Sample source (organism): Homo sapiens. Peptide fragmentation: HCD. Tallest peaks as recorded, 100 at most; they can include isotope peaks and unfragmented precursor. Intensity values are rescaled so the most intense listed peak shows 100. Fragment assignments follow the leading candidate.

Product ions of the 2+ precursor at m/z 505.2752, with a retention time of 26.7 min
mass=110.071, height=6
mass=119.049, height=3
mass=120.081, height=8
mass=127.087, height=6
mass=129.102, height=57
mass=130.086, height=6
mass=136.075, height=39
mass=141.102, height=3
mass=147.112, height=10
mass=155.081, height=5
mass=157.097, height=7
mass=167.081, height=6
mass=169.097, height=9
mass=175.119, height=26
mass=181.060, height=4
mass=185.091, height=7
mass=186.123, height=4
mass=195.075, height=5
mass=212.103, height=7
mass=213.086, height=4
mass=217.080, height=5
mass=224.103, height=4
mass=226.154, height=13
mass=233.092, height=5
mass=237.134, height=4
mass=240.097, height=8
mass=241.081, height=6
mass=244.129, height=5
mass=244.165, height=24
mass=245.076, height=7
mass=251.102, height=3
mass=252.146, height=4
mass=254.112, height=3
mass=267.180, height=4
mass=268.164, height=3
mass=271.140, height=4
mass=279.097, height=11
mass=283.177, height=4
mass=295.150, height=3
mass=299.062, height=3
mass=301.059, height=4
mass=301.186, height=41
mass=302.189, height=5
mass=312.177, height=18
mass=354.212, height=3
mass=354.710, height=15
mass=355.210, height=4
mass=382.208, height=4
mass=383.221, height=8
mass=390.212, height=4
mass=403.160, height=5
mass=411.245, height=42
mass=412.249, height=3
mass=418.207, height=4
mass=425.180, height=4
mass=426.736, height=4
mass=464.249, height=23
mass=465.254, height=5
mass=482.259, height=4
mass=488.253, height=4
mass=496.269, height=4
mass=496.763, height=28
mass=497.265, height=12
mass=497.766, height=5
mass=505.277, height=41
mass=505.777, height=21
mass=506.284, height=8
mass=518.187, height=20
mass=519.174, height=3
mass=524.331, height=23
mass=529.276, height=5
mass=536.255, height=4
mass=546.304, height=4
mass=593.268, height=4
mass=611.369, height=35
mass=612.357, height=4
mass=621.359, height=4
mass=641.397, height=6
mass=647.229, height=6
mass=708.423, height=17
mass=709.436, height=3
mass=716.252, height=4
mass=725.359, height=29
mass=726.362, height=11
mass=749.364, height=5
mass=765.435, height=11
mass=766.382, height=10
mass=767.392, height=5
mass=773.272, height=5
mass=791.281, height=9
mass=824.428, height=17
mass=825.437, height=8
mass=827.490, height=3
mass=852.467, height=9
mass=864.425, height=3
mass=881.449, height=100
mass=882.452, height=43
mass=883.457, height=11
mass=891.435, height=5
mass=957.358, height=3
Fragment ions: 147.112 [y1 +K] | 244.165 [y2 +P] | 301.186 [y3 +G] | 464.249 [y4 +Y] | 725.359 [y6 +NF] | 824.428 [y7 +V] | 881.449 [y8 +G] | 186.123 [b2 +KG] | 546.304 [b5 +VNF] | 766.382 [b7 +YG] | 129.102 [y1-H2O] | 130.086 [y1-NH3] | 226.154 [y2-H2O] | 283.177 [y3-H2O] | 864.425 [y8-NH3] | 169.097 [b2-NH3] | 267.180 [b3-H2O] | 268.164 [b3-NH3] | 382.208 [b4-NH3] | 529.276 [b5-NH3] | 749.364 [b7-NH3] | 496.269 [precursor-H2O(2+)] | 496.763 [precursor-NH3(2+)] | 505.277 [precursor(2+)] | 127.087 [int GP-CO] | 155.081 [int GP] | 157.097 [int GV] | 271.140 [int GVN] | 418.207 [int GVNF] | 425.180 [int NFY] | 120.081 [F immonium] | 136.075 [Y immonium] | 302.189 [y3 iso1] | 465.254 [y4 iso1] | 497.265 [precursor-NH3(2+) iso1] | 497.766 [precursor-NH3(2+) iso2] | 505.777 [precursor(2+) iso1] | 726.362 [y6 iso1] | 767.392 [b7 iso1] | 825.437 [y7 iso1] | 882.452 [y8 iso1] | 883.457 [y8 iso2]
Suggested sequence: KGVNFYGPK
Conf.: very strong
Calculated mass: 1008.5393 Da
Precursor error: -3.4 ppm
Matched intensity: 59%
Protein: DDB1- and CUL4-associated factor 8 (DCAF8, Q5TAQ9)
Residues: 438-446
Residues the ladder does not order: N4-F5